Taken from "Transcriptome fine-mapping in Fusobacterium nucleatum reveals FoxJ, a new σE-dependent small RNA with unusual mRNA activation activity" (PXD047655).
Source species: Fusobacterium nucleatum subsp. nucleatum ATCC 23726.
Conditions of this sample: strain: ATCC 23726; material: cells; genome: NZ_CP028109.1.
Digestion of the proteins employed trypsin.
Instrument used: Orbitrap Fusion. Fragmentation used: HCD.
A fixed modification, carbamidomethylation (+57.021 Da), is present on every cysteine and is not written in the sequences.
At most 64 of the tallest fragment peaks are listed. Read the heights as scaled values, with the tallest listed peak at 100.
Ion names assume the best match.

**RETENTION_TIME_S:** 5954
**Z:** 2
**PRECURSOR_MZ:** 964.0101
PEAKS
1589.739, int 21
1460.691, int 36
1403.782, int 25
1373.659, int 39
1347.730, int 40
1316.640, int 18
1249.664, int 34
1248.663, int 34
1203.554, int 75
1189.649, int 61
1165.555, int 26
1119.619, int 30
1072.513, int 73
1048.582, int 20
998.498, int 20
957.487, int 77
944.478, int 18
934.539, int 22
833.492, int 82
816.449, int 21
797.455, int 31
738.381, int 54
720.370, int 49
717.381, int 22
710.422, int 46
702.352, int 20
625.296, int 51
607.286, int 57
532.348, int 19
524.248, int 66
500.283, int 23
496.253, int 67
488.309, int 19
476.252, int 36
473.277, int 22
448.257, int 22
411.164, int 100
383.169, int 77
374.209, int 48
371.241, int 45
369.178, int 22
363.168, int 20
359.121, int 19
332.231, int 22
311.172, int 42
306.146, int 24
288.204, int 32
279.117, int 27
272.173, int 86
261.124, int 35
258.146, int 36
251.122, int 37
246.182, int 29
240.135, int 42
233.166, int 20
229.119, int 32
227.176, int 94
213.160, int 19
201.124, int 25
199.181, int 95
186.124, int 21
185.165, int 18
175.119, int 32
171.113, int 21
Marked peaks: y2 at 246.18, y4 at 488.31, y6 at 717.38, y7 at 816.45, y10 at 1189.65, y12 at 1403.78, b4 at 411.16, b5 at 524.25, b6 at 625.30, b7 at 738.38, b9 at 998.50, b13^2 at 720.37, b6-H2O at 607.29, a4 at 383.17, a5 at 496.25, int. NDE at 359.12, int. LPY at 374.21, int. PYIV at 473.28, int. PYIVND at 702.35
What it could be:
* GTDHITLPYIVNDELVK - almost certain, 99%
Calculated mass: 1926.0098 Da
Precursor mass error: -2.2 ppm
Intensity explained: 33%
Bonds covered: 9 of 16
Source protein: Urocanate hydratase (hutU, D5RDU2)
Order taken from the database: G1-H4, P8-Y9, N12-D13, E14-L15, V16-K17